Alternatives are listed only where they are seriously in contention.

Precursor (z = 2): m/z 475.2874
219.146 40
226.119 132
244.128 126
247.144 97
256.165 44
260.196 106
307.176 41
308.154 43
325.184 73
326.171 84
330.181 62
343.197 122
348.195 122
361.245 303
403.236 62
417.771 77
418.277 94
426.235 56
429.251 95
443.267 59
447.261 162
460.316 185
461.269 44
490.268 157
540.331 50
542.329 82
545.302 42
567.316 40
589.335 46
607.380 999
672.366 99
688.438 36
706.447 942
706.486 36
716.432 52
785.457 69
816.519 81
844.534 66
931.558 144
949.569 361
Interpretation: DKVFVTLK (confident, 99%)
Mods: none; Elemental formula: C45H76N10O12; Calculated mass: 948.5644 Da; Error: -4.4 ppm; Matched intensity: 75%; Protein match: beta-glucosidase (CCNA_03149, A0A0H3CBJ4); Protein positions: 256-263; Precursor neutral mass: 948.560 Da; Order taken from the database: L7-K8
Annotation:
226.12	b2-H2O
244.13	b2
247.14	int(VF)
260.20	y2
325.18	b3-H2O
326.17	b3-NH3
343.20	b3
361.25	y3
417.77	y7²⁺
447.26	int(VFVT)
460.32	y4
490.27	b4
589.34	b5
607.38	y5
672.37	b6-H2O
688.44	y6-H2O
706.45	y6
785.46	b7-H2O
949.57	parent

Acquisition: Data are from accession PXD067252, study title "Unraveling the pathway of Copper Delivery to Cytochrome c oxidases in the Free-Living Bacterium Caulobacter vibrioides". organism=Caulobacter vibrioides NA1000. Sample details: strain: NA1000; material: whole cells. The digestion used trypsin. Instrument of acquisition: timsTOF Pro.